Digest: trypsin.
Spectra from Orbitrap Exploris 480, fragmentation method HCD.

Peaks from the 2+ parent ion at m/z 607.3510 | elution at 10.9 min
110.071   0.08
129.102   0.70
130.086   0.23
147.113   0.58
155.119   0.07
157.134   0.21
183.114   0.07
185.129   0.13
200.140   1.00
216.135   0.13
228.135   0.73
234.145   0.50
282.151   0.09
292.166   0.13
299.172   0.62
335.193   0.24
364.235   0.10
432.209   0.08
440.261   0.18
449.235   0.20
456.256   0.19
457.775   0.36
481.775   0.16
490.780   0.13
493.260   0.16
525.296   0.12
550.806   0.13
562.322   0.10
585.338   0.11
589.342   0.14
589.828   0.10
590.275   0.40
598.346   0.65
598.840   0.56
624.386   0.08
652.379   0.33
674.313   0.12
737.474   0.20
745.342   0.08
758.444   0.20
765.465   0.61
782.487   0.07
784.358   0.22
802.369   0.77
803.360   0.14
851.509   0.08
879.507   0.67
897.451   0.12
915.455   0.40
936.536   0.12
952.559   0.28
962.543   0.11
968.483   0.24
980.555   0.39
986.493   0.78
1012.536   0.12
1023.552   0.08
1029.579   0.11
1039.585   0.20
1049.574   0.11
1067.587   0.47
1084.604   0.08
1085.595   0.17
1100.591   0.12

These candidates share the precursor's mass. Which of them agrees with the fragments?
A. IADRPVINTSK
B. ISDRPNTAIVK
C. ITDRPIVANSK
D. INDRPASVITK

Option A.

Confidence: 99%
Ion assignments:
* 129.102 = y1-H2O
* 130.086 = y1-NH3
* 147.113 = y1
* 157.134 = a2
* 185.129 = b2
* 200.140 = internal IN-CO
* 216.135 = y2-H2O
* 228.135 = internal IN
* 234.145 = y2
* 335.193 = y3
* 432.209 = y4-NH3
* 440.261 = b8++
* 449.235 = y4
* 456.256 = b4
* 457.775 = y8++
* 481.775 = b9-H2O++
* 490.780 = b9++
* 525.296 = b10-H2O++
* 550.806 = y10++
* 562.322 = y5
* 598.346 = p-H2O++
* 598.840 = p-NH3++
* 624.386 = a6
* 652.379 = b6
* 758.444 = y7
* 765.465 = b7
* 851.509 = a8
* 879.507 = b8
* 952.559 = a9
* 962.543 = b9-H2O
* 980.555 = b9
* 1012.536 = y9-NH3
* 1029.579 = y9
* 1039.585 = a10
* 1049.574 = b10-H2O
* 1067.587 = b10